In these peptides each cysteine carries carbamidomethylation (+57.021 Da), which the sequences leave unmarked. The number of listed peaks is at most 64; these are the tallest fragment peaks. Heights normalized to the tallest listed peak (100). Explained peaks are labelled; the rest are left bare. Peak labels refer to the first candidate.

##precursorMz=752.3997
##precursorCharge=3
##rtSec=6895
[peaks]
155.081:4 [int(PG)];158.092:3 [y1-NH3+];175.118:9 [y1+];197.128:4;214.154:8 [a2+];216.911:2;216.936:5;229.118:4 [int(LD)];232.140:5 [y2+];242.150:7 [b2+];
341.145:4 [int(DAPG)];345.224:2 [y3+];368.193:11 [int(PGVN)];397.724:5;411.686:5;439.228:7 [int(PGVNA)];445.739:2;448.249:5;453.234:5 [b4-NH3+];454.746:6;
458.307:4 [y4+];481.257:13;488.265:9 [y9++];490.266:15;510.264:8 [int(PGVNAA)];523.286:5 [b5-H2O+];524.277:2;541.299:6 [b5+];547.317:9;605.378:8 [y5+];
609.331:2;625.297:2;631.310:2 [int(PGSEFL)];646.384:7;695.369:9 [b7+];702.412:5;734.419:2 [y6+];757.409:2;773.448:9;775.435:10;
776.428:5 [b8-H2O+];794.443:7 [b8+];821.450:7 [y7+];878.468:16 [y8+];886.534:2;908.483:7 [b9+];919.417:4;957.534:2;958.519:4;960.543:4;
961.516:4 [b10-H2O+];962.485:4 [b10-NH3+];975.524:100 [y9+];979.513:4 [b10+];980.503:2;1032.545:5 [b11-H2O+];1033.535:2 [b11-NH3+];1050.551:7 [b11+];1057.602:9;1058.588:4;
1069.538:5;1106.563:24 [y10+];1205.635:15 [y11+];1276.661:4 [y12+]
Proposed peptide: QILDAPGVNAAVMPGSEFLLGR
Certainty: 0.99
PTMs: none
Molecular formula: C100H163N27O30S
Calculated mass: 2254.1780 Da
Precursor mass error: -0.3 ppm
Intensity explained: 69%
Cleavages seen: 17 of 21
Organism: Streptococcus mutans
Observed mass: 2254.177 Da
Order taken from the database: Q1-I2, L3-A5, P6-G7

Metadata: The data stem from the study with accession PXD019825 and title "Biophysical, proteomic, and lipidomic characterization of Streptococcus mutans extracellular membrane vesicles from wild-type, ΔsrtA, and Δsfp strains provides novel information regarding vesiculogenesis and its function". The material is from Streptococcus mutans serotype C. Bligh and Dyer protein extraction, trypsin/Lys-C digestion, nanoLC on C18 with a 260 min gradient, Q Exactive HF Orbitrap, label-free, data-dependent acquisition. Sample details: material: cytoplasmic membrane; medium: Terleckyj defined medium; genotype: srtA deletion. The protease used was trypsin. Instrument used: Q Exactive HF.